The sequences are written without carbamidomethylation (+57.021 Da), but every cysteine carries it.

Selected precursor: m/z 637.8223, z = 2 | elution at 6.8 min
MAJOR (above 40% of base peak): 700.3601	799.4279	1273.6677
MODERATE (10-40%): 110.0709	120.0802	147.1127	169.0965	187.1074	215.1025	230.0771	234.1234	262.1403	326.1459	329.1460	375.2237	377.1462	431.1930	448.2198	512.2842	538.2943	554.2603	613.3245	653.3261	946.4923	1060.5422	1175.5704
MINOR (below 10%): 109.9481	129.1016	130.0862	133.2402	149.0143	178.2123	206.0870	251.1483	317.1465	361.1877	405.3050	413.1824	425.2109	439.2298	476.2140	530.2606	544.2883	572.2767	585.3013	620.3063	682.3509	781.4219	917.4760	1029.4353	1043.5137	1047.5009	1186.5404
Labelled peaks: 147.11 y1 +K, 262.14 y2 +D, 375.22 y3 +L, 512.28 y4 +H, 613.32 y5 +T, 700.36 y6 +S, 799.43 y7 +V, 946.49 y8 +F, 1060.54 y9 +N, 1175.57 y10 +D, 215.10 b2 +VD, 329.15 b3 +N, 476.21 b4 +F, 129.10 y1-H2O, 130.09 y1-NH3, 682.35 y6-H2O, 781.42 y7-H2O, 1043.51 y9-NH3, 187.11 a2, 448.22 a4, 230.08 int. DN, 251.15 int. HL, 326.15 int. STH, 361.19 int. NFV, 377.15 int. DNF, 425.21 int. VSTH, 439.23 int. STHL, 110.07 H immonium, 120.08 F immonium
Sequences that fit: {"VDNFVSTHLDK": "99%"}
Modified residues: none; Chemical formula: C56H87N15O19; Error: -0.2 ppm; Share of listed intensity explained: 74%; Bonds covered: 10 of 10; Neutral mass: 1273.630 Da; Residues the ladder does not order: none

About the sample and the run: Recorded for this sample: material: cells. The proteins had been digested by trypsin. The spectra were recorded on Orbitrap Fusion Lumos.